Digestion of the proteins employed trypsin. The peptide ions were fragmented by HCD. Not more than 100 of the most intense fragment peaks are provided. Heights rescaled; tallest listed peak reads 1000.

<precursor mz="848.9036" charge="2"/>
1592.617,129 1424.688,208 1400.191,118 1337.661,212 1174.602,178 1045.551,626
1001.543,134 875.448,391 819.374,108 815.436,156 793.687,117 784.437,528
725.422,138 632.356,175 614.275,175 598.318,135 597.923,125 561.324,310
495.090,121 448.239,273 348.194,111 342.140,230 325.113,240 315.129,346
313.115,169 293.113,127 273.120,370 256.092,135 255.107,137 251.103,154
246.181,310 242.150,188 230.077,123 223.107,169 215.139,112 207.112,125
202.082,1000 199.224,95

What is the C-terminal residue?
Lysine (K).

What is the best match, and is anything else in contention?
SNASYEGINEALSDVK [99%]

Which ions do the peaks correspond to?
ion	m/z
y2	246.18
y4	448.24
y5	561.32
y6	632.36
y8	875.45
y10	1045.55
y11	1174.60
y12	1337.66
y13	1424.69
b2	202.08
b3	273.12
b3-H2O	255.11
b3-NH3	256.09
b4-H2O	342.14
int(SY-CO)	223.11
int(SY)	251.10
int(YE)	293.11
int(NEA)	315.13

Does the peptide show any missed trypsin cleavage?
No missed cleavages.

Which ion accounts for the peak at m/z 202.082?
Identity of m/z 202.082: b2 - the first 2 residues (SN), charge 1+.